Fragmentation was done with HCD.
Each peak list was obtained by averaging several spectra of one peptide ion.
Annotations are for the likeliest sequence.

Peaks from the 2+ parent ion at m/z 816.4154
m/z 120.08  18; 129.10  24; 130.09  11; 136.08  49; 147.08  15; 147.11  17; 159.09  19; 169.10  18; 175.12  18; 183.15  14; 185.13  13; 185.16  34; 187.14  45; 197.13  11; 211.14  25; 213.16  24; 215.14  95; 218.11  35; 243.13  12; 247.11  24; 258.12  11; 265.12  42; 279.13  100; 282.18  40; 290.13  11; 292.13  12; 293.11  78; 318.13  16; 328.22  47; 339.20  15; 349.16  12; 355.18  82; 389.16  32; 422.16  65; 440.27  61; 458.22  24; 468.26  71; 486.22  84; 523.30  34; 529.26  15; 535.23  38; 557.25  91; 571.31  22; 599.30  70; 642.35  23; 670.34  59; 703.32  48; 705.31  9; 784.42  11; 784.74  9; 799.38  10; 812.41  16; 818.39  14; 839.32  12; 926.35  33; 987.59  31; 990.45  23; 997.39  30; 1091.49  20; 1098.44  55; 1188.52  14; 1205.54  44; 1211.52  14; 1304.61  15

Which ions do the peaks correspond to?
175.12: y_1 | 705.31: y_6 | 818.39: y_7 | 990.45: y_9 | 1091.49: y_10 | 1205.54: y_11 | 1304.61: y_12 | 215.14: b_2 | 328.22: b_3 | 1188.52: y_11-NH3 | 197.13: b_2-H2O | 187.14: a_2

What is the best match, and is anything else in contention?
  TLLVNTGDLENSAER [secure]